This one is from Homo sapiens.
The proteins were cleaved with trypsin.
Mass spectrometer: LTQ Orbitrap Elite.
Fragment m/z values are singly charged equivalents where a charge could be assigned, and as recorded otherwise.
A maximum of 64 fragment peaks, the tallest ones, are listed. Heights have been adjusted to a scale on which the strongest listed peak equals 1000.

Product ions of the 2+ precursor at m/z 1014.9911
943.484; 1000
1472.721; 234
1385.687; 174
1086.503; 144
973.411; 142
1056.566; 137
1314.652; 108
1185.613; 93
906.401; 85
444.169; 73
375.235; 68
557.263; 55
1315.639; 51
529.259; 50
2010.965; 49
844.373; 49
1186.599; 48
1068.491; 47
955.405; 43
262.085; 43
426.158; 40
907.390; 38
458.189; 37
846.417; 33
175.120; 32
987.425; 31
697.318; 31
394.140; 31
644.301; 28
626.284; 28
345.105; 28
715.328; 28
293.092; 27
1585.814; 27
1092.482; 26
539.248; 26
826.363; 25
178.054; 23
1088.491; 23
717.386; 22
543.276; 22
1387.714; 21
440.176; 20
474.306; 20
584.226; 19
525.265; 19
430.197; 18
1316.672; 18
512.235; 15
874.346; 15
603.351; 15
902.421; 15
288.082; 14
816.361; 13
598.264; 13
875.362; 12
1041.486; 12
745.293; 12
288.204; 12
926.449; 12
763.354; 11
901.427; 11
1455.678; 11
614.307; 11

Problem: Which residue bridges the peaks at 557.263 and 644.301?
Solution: The step is 87.038; serine (S) has residue mass 87.032 and matches it.

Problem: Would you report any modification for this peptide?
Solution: Nope.

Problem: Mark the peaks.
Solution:
  175.12 y1 +R
  288.20 y2 +L
  375.24 y3 +S
  474.31 y4 +V
  603.35 y5 +E
  717.39 y6 +N
  846.42 y7 +E
  943.48 y8 +P
  1056.57 y9 +I
  1185.61 y10 +E
  1314.65 y11 +E
  1385.69 y12 +A
  1472.72 y13 +S
  1585.81 y14 +L
  444.17 b5
  557.26 b6 +L
  644.30 b7 +S
  715.33 b8 +A
  844.37 b9 +E
  973.41 b10 +E
  1086.50 b11 +I
  926.45 y8-NH3
  1455.68 y13-NH3
  426.16 b5-H2O
  539.25 b6-H2O
  626.28 b7-H2O
  697.32 b8-H2O
  826.36 b9-H2O
  955.41 b10-H2O
  1068.49 b11-H2O
  529.26 a6
  288.08 int DGD
  345.11 int GDGD
  430.20 int NEVS

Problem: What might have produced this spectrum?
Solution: VGDGDLSAEEIPENEVSLR
Reliability: 0.99

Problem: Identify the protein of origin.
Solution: Ribosomal RNA processing protein 1 homolog B (RRP1B, Q14684), residues 239 to 257.

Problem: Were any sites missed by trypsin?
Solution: None were missed.

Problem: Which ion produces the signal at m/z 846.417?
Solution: mz=846.417; ion=y7; description=the last 7 residues (ENEVSLR), charge 1+

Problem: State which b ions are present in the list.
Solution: b5, b6, b7, b8, b9, b10 and b11.